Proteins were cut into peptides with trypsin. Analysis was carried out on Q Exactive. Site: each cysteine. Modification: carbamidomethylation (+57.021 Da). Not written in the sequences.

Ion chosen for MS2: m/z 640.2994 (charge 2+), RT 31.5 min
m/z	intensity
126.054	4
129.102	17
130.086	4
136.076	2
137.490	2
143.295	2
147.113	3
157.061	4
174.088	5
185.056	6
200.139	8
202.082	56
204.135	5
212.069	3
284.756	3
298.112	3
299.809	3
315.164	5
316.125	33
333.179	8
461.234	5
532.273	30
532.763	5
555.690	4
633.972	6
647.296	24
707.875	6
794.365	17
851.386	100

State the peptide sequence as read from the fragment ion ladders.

Converting the precursor at m/z 640.2994 (2+) to neutral mass gives 1278.584 Da.

y-ion series, C-terminus onward, starting at 19.018 (water plus a proton):
y1 147.113: +128.095 = K
y2 204.135: +57.022 = G
y3 333.179: +129.044 = E
y4 461.234: +128.055 = Q
y5 532.273: +71.039 = A
y6 647.296: +115.023 = maybe D
y7 794.365: +147.069 = F
y8 851.386: +57.021 = G
Interval from the last y ion to the full peptide (MH+): 428.21 = residues left unassigned

b-ion series, N-terminus onward, starting at 1.007 (a proton):
b2 202.082: +201.075 = perhaps N + S (order unknown)
b3 316.125: +114.043 = N

b 316.125 plus y 851.386 differs from the neutral mass plus two protons by 113.09 = L/I

These steps get as far as [gap 201.075]NLGF[gap 115.023]AQEGK, leaving the gaps open. Leu and Ile weigh the same, so both are written L.

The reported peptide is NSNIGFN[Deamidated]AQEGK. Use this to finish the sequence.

NS weighs 201.075, for the gap of 201.075.
N[Deamidated] weighs 115.027, for the gap of 115.023.
Peptide mass: 1278.584 Da (calculated).

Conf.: 0.99
Annotated peaks:
851.386: y8
202.082: b2
316.125: b3
532.273: y5
647.296: y6
129.102: y1-H2O
794.365: y7
333.179: y3
185.056: b2-NH3
461.234: y4
174.088: a2
315.164: y3-H2O
204.135: y2
130.086: y1-NH3
298.112: b3-H2O
147.113: y1